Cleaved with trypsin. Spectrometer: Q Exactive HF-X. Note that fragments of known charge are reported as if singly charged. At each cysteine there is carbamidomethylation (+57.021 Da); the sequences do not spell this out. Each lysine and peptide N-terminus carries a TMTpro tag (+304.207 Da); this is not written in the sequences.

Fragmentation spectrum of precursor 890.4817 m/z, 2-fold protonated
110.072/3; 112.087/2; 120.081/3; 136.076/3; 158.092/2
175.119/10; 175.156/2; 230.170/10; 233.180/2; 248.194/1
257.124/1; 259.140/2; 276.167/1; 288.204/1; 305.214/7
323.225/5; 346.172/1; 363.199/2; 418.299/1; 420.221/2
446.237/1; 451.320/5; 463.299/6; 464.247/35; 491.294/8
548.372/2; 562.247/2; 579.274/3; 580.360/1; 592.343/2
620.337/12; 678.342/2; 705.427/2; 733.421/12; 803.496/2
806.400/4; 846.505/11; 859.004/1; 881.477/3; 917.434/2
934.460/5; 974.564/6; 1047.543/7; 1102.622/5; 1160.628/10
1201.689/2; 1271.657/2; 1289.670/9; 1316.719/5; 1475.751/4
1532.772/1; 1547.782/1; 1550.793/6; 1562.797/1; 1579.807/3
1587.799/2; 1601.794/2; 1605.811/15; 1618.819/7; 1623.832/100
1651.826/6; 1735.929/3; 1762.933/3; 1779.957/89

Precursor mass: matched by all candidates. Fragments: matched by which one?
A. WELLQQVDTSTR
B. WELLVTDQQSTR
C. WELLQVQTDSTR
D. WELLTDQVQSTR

Best fit: A
Totals of matched b and y ions: 19 for A, 11 for B, 15 for C and 11 for D.

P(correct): 0.99
Fragment assignments: imm. R-NH3 = 112.087; y1-NH3 = 158.092; y1 = 175.119; y2-NH3 = 259.140; y2 = 276.167; cleaved tag = 305.214; y3-NH3 = 346.172; y3 = 363.199; y4-H2O = 446.237; a1 = 463.299; y4 = 464.247; b1 = 491.294; y5-NH3 = 562.247; y5 = 579.274; a2 = 592.343; b2 = 620.337; y6 = 678.342; a3 = 705.427; b3 = 733.421; y7 = 806.400; b4 = 846.505; p-H2O++ = 881.477; y8-NH3 = 917.434; y8 = 934.460; b5 = 974.564; y9 = 1047.543; b6 = 1102.622; y10 = 1160.628; b7 = 1201.689; y11-H2O = 1271.657; y11 = 1289.670; b8 = 1316.719; p = 1779.957